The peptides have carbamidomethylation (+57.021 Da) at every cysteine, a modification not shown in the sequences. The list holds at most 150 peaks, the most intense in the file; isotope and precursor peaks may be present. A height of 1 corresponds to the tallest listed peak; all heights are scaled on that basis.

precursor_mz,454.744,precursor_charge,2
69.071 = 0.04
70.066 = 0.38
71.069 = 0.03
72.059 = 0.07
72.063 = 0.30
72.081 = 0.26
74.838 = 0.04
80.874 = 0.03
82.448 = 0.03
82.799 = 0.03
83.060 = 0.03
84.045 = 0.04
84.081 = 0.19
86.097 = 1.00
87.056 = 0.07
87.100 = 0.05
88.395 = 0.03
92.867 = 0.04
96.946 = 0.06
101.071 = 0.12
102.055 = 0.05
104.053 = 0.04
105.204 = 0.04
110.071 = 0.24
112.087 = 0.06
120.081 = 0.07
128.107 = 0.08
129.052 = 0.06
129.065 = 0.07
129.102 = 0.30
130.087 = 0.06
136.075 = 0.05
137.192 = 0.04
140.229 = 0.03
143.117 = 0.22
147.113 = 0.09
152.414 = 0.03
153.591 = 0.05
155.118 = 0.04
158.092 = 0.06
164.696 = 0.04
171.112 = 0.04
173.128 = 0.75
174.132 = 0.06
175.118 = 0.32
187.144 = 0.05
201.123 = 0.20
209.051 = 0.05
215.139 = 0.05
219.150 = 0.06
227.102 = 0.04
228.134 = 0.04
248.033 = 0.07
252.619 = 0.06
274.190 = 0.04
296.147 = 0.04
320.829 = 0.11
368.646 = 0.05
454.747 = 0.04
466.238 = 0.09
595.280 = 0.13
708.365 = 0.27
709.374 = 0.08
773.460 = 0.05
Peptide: SIIEQYR
Confidence in the match: 85%
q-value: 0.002
Precursor neutral mass: 907.473 Da
Residues the ladder does not order: S1-I2, Q5-Y6
Annotated peaks: {"84.05": "E-H2O immonium", "86.10": "L/I immonium", "87.10": "L/I immonium isotope", "101.07": "Q immonium", "102.06": "E immonium", "112.09": "R-NH3 immonium", "136.08": "Y immonium", "158.09": "y1-NH3", "173.13": "a2", "174.13": "a2 isotope", "175.12": "y1", "201.12": "b2", "466.24": "y3", "595.28": "y4", "708.37": "y5", "709.37": "y5 isotope"}

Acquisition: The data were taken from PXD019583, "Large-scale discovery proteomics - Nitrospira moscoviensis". The analysed material came from Nitrospira moscoviensis. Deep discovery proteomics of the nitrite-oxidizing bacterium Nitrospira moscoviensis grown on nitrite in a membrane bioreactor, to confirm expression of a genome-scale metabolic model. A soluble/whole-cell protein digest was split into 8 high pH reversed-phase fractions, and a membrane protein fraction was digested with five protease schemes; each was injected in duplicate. The protease here was trypsin. Instrument of acquisition: Q Exactive.